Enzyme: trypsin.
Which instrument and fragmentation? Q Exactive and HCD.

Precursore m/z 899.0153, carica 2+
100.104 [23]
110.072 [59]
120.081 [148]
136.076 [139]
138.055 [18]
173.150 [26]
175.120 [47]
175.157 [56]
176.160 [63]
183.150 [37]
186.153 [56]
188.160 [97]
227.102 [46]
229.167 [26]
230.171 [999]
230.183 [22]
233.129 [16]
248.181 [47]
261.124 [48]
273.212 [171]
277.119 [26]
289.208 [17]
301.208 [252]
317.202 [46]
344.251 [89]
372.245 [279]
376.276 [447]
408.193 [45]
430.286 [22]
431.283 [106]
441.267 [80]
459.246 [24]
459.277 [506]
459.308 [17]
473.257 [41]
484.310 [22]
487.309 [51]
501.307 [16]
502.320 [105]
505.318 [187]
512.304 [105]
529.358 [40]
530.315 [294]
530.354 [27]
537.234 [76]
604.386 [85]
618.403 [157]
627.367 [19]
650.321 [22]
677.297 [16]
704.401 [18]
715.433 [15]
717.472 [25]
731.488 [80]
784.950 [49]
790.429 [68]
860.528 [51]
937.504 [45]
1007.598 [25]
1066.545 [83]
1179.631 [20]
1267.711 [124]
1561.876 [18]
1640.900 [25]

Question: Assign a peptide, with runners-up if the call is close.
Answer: {"[TMT6plex]-AASAPYFEILEK[TMT6plex]": 0.99}

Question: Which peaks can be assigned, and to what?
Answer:
120.081 → immonium F
136.076 → immonium Y
230.171 → cleaved tag
233.129 → internal-PY-CO
261.124 → internal-PY
273.212 → a1
277.119 → internal-FE
301.208 → b1
344.251 → a2
372.245 → b2
376.276 → y1
408.193 → internal-PYF
431.283 → a3
441.267 → b3-H2O
459.277 → b3
487.309 → y2-H2O
502.320 → a4
505.318 → y2
512.304 → b4-H2O
530.315 → b4
537.234 → internal-PYFE
618.403 → y3
627.367 → b5
650.321 → internal-PYFEI
731.488 → y4
790.429 → b6
860.528 → y5
937.504 → b7
1007.598 → y6
1066.545 → b8
1179.631 → b9
1267.711 → y8

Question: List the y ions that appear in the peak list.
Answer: y1, y2, y3, y4, y5, y6 and y8.

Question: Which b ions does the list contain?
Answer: b1, b2, b3, b4, b5, b6, b7, b8 and b9.

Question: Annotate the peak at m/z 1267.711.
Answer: The identity of the m/z 1267.711 peak is y8: the last 8 residues (PYFEILEK), charge 1+.